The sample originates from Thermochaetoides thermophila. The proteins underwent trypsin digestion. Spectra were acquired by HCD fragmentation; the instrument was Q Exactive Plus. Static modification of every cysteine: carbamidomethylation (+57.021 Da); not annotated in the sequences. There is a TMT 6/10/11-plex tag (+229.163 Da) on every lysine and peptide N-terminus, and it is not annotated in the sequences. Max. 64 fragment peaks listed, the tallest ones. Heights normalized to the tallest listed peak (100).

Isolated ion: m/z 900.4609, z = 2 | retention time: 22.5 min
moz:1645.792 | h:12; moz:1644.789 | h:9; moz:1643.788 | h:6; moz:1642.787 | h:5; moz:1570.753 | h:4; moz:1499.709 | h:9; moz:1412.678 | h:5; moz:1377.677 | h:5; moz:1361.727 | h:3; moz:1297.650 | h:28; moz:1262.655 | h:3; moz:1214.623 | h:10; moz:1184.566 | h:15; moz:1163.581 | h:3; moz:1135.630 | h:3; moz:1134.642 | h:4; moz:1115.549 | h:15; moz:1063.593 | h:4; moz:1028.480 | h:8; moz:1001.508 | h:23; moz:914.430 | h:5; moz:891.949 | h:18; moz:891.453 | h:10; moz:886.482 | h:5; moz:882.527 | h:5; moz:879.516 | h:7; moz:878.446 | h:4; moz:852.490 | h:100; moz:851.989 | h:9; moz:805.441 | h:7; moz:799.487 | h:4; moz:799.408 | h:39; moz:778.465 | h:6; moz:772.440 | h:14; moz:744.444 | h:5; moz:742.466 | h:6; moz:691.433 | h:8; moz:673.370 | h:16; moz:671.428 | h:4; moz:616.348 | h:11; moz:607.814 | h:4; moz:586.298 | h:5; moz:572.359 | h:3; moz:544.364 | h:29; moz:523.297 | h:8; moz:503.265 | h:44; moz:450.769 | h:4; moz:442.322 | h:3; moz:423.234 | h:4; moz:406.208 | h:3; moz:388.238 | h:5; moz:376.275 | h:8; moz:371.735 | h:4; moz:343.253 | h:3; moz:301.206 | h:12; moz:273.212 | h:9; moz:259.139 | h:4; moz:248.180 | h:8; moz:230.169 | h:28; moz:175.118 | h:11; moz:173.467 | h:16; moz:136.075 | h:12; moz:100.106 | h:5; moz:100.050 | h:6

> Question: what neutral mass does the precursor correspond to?
Subtract 1.00728 from the m/z and multiply the result by 2: 1798.907 Da.

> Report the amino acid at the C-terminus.
Arginine (R)

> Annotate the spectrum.
ion	m/z
y1	175.12
y3	423.23
y4	586.30
y6	799.41
y7	914.43
y8	1028.48
y10	1184.57
y11	1297.65
y12	1412.68
y13	1499.71
b1	301.21
b2	388.24
b3	503.27
b4	616.35
b5	673.37
b6	772.44
b7	886.48
b8	1001.51
b9	1115.55
b10	1214.62
b11	1377.68
y2-NH3	259.14
y3-NH3	406.21
a1	273.21
a6	744.44
p-H2O++	891.45
p-NH3++	891.95
Y immonium	136.08
cleaved tag	230.17

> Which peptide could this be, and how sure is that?
ASDLGVNDNVYFTR - very strong